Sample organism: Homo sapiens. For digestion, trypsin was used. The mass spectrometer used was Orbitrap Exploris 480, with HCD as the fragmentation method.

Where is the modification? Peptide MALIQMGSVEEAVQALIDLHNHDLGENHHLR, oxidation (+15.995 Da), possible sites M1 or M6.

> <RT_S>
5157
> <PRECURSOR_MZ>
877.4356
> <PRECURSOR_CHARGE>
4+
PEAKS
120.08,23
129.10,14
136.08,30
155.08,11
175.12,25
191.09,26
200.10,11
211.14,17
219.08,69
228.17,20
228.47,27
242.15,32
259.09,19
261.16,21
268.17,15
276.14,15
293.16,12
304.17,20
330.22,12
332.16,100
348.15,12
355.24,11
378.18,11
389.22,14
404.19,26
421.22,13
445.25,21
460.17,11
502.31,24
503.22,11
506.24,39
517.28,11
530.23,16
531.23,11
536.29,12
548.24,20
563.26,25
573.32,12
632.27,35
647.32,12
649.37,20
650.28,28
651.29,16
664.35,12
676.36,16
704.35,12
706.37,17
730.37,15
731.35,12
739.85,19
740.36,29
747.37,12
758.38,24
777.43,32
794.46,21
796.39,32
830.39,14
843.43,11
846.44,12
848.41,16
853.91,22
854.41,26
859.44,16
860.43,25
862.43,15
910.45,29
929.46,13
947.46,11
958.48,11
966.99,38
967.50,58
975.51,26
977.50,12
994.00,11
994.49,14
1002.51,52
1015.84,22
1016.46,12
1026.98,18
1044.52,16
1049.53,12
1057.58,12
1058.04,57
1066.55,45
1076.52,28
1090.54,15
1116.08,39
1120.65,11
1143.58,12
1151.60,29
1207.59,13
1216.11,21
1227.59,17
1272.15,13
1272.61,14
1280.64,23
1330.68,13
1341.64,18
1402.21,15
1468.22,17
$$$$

b2 at 219.08, b3 at 332.16 and b4 at 445.25: consistent with M1, not with M6. The location is M1: M[Oxidation]ALIQMGSVEEAVQALIDLHNHDLGENHHLR.

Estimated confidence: confident
Annotated peaks:
* 175.12 = y1
* 676.36 = y5
* 862.43 = y7
* 975.51 = y8
* 1090.54 = y9
* 1227.59 = y10
* 1341.64 = y11
* 739.85 = y12++
* 796.39 = y13++
* 853.91 = y14++
* 910.45 = y15++
* 966.99 = y16++
* 1002.51 = y17++
* 1066.55 = y18++
* 1116.08 = y19++
* 1151.60 = y20++
* 1216.11 = y21++
* 1280.64 = y22++
* 1402.21 = y25++
* 219.08 = b2
* 332.16 = b3
* 445.25 = b4
* 573.32 = b5
* 704.35 = b6
* 848.41 = b8
* 947.46 = b9
* 1076.52 = b10
* 958.48 = y8-NH3
* 731.35 = y12-NH3++
* 994.00 = y17-NH3++
* 1058.04 = y18-NH3++
* 1207.59 = y21-NH3++
* 1272.15 = y22-NH3++
* 155.08 = b2-CH4SO
* 268.17 = b3-CH4SO
* 830.39 = b8-H2O
* 929.46 = b9-H2O
* 191.09 = a2
* 304.17 = a3
* 200.10 = int(QA)
* 242.15 = int(IQ)
* 259.09 = int(EE)
* 854.41 = y14++ 13C
* 967.50 = y16++ 13C